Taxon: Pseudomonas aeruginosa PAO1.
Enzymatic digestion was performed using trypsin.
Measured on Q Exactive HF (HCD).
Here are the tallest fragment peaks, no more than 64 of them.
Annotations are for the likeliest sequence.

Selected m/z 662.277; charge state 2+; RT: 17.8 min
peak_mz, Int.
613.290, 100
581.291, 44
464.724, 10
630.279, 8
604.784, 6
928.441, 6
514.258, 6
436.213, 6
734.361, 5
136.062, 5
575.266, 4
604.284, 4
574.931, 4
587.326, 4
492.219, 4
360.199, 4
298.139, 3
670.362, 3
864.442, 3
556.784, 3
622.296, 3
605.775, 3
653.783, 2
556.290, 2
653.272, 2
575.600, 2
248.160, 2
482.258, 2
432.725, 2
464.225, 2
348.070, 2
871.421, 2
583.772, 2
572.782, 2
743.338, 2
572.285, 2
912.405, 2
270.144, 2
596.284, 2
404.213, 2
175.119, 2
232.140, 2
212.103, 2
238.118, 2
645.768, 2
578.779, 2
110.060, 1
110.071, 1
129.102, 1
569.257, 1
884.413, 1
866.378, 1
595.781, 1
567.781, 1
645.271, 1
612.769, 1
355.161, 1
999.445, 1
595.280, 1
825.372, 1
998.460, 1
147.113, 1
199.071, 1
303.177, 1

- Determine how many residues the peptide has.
  Length: 12 residues.

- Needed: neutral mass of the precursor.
  Subtract 1.00728 from the m/z and multiply the result by 2: 1322.539 Da.

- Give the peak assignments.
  [(175.119, "y1"), (232.140, "y2"), (303.177, "y3"), (360.199, "y4"), (587.326, "y6"), (734.361, "y7"), (871.421, "y8"), (436.213, "y8^2"), (928.441, "y9"), (464.724, "y9^2"), (514.258, "y10^2"), (578.779, "y11^2"), (670.362, "y7-64"), (404.213, "y8-64^2"), (864.442, "y9-64"), (432.725, "y9-64^2"), (482.258, "y10-64^2"), (199.071, "b2-98"), (298.139, "b3-98"), (355.161, "b4-98"), (492.219, "b5-98"), (866.378, "b8-98"), (613.290, "precursor-98^2"), (630.279, "precursor-64^2"), (653.272, "precursor-18^2"), (110.071, "imm. H")]

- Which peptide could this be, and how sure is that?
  {"S(+79.97)EVGHM(+15.99)NLGAGR": 0.99}

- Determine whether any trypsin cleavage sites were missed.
  Zero.

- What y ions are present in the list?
  y1, y2, y3, y4, y6, y7, y8, y9, y10 and y11.

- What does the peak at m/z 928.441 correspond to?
  The peak at m/z 928.441 is assigned to y9, which represents the last 9 residues (GHMNLGAGR), charge 1+.